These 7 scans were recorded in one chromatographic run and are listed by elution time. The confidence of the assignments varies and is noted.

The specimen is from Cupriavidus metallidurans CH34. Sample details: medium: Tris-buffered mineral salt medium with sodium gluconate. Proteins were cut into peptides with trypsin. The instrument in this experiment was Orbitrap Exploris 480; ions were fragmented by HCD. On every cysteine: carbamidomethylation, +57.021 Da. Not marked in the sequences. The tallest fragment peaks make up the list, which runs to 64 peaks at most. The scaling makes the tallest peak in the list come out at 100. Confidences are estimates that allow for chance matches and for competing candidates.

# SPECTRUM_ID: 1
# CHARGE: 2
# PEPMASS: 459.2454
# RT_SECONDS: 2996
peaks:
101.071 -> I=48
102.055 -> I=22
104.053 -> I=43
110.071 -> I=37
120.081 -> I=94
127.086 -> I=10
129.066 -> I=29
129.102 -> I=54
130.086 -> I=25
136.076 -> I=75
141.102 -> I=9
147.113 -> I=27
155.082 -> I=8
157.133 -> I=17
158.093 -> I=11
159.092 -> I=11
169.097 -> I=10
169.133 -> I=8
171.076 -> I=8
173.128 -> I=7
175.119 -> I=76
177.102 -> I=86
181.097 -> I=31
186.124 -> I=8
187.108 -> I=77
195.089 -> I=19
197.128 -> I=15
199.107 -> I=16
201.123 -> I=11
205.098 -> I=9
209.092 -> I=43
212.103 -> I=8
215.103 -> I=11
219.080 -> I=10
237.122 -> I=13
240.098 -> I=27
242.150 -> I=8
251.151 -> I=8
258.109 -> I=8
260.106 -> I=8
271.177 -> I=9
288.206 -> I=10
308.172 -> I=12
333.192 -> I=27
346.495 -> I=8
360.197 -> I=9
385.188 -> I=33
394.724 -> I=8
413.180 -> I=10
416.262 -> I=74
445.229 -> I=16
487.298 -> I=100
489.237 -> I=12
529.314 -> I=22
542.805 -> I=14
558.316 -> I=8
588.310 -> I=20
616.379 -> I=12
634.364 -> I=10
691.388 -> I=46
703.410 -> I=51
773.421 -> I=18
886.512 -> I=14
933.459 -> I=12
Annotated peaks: 175.119 = y1 +R | 288.206 = y2 +L | 416.262 = y4 +GA | 487.298 = y5 +A | 634.364 = y6 +F | 691.388 = y7 +G | 394.724 = y8(2+) +P | 158.093 = y1-NH3 | 271.177 = y2-NH3 | 209.092 = b2-H2O | 413.180 = b4-H2O | 102.055 = a1 | 199.107 = a2 | 242.150 = int GAL | 120.081 = Imm-F
Putative IDs:
- EPGFAGALR: 99%
Chemical formula: C41H64N12O12 | Bonds covered: 7 of 8 | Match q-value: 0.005 | Stretches of unproven order: G6-A7

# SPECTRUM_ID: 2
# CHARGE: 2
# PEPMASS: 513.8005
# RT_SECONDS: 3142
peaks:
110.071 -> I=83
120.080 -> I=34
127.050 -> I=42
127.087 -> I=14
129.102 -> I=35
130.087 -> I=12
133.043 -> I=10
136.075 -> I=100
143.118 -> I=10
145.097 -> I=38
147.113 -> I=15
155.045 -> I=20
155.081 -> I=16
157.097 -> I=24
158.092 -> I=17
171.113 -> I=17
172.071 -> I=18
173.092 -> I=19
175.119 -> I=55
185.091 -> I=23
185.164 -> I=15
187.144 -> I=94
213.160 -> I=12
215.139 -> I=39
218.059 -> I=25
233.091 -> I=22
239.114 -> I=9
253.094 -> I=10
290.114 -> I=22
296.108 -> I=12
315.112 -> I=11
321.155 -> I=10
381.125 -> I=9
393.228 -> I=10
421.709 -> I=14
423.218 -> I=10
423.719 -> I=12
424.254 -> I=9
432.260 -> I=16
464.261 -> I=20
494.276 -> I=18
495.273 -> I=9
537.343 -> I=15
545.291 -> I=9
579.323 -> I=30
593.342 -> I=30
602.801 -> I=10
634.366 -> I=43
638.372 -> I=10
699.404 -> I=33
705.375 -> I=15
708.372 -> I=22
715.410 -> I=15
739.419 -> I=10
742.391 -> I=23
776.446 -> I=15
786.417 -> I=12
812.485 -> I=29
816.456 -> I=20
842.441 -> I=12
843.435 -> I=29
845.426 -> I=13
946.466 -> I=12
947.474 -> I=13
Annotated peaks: 175.119 = y1 +R | 715.410 = y7 | 215.139 = b2 +LT | 158.092 = y1-NH3 | 187.144 = a2
Putative IDs:
- LTPAGDALLR: 40%

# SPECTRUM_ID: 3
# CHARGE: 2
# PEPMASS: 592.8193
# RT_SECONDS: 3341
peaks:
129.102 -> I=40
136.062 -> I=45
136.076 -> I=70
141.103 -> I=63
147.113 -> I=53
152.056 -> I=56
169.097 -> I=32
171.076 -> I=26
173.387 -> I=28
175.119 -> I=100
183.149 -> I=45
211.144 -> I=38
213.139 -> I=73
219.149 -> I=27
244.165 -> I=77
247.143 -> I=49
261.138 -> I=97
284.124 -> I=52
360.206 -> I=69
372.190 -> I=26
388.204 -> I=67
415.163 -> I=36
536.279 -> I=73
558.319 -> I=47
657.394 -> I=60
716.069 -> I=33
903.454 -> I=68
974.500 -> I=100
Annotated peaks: 147.113 = y1 +K | 244.165 = y2 +P | 558.319 = y5 +VTN | 657.394 = y6 +V | 903.454 = y8 +DM | 974.500 = y9 +A | 536.279 = y10(2+) +P | 211.144 = b2 +LP | 129.102 = y1-H2O | 183.149 = a2 | 284.124 = int PAD | 415.163 = int PADM
Putative IDs:
- LPADMVVTNPK: 95%
Chemical formula: C52H89N13O16S | Bonds covered: 7 of 10 | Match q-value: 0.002 | Stretches of unproven order: D4-M5, V7-N9

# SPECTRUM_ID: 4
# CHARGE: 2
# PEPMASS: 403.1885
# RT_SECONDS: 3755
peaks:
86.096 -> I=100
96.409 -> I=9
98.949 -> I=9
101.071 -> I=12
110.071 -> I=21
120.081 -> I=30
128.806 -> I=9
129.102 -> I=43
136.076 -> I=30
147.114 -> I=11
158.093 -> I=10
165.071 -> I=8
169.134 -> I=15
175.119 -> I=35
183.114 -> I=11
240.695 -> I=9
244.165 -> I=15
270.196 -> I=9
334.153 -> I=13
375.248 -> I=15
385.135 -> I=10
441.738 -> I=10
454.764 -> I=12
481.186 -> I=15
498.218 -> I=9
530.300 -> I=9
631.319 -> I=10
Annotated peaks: nothing assigned
Putative IDs: unidentified

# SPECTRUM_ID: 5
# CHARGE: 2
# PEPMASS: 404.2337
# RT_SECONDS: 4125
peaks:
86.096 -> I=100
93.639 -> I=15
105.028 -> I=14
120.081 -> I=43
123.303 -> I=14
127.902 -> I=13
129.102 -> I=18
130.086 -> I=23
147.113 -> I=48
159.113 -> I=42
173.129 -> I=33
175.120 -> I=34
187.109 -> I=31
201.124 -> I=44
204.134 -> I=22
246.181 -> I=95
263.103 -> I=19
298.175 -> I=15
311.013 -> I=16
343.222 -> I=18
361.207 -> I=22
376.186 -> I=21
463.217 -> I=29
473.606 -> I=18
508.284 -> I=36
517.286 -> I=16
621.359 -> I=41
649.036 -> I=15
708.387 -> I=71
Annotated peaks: 147.113 = y1 +K | 246.181 = y2 +V | 508.284 = y4 +DF | 621.359 = y5 +I | 187.109 = b2 +SV | 129.102 = y1-H2O | 130.086 = y1-NH3 | 159.113 = a2 | 263.103 = int DF | 376.186 = int IDF | 86.096 = Imm-L/I | 120.081 = Imm-F
Putative IDs:
- SVIDFVK: 75%

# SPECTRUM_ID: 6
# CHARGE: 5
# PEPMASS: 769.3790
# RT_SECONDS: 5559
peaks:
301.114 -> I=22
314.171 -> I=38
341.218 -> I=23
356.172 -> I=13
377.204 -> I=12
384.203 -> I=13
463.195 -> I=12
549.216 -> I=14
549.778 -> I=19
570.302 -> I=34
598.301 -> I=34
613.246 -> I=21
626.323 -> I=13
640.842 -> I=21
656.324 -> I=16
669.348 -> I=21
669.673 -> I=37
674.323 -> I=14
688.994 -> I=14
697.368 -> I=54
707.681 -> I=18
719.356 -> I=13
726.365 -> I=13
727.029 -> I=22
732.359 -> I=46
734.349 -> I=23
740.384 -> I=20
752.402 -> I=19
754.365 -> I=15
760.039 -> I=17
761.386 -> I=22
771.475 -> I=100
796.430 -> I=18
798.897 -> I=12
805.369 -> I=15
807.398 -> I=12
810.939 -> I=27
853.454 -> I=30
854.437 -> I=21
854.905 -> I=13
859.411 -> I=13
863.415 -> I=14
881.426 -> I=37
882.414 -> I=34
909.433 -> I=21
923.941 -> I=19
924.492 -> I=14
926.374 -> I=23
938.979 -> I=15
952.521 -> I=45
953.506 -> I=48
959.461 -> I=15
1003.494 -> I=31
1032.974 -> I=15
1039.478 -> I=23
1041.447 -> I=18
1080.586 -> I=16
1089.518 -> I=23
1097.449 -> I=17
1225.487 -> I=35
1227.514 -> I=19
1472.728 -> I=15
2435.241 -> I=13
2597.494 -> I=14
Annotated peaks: nothing assigned
Putative IDs: none found

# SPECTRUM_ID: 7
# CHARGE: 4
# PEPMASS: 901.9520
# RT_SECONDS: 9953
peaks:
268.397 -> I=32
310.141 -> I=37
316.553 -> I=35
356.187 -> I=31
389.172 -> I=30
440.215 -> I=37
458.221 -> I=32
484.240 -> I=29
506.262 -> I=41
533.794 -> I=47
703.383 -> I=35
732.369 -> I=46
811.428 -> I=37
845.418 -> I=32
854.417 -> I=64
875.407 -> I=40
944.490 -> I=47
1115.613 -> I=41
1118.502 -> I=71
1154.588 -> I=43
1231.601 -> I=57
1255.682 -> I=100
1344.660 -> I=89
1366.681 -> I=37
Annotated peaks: nothing assigned
Putative IDs: unknown